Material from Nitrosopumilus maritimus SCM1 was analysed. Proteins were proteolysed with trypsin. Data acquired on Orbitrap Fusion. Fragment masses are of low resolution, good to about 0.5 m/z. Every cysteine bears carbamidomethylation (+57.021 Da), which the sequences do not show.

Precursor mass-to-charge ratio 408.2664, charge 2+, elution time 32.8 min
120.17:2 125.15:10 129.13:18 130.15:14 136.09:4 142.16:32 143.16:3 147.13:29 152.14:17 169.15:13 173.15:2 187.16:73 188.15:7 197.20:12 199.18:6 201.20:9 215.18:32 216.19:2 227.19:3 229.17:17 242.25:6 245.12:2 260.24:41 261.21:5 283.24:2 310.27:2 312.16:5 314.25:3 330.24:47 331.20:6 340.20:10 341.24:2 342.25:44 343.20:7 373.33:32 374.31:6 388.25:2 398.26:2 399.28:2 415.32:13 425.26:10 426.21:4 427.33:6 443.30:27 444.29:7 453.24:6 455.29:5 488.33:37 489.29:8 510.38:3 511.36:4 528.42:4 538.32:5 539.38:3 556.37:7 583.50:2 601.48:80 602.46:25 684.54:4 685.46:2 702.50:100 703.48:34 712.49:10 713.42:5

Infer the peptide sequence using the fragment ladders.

Precursor (2+) at m/z 408.2664: neutral mass 814.518 Da.

y series, C-terminal residue first, counted from water plus a proton (19.018):
y1 147.13: +128.11 = K/Q
y2 260.24: +113.11 = L/I
y3 373.33: +113.09 = L/I
y4 488.33: +115.00 = D
y5 601.48: +113.15 = L/I
y6 702.50: +101.02 = T
Interval from the last y ion to the full peptide (MH+): 113.03 = L/I

b ladder, starting at 1.007 for a proton, read from the N-terminus:
b2 215.18: +214.17 = a gap, perhaps D + V, or L/I + T
b4 443.30: +228.12 = a gap, perhaps D + L/I, or E + V, or M + P, or N + N
b5 556.37: +113.07 = L/I
MH+ less water exceeds the last b ion by 241.14, corresponding to a gap, perhaps K/Q + L/I

The spectrum is assigned to LTLDLLK, calculated mass 814.516 Da. The ladders do not distinguish L from I or K from Q.

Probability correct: 98%
Fragment ions: y1-H2O (129.13) | y1 (147.13) | a2 (187.16) | b2-H2O (197.20) | b2 (215.18) | y2-H2O (242.25) | y2 (260.24) | b3-H2O (310.27) | y3 (373.33) | y3 13C (374.31) | a4 (415.32) | b4-H2O (425.26) | b4-H2O 13C (426.21) | b4 (443.30) | b4 13C (444.29) | y4 (488.33) | y4 13C (489.29) | a5 (528.42) | b5-H2O (538.32) | b5 (556.37) | y5-H2O (583.50) | y5 (601.48) | y5 13C (602.46) | y6-H2O (684.54) | y6 (702.50) | y6 13C (703.48)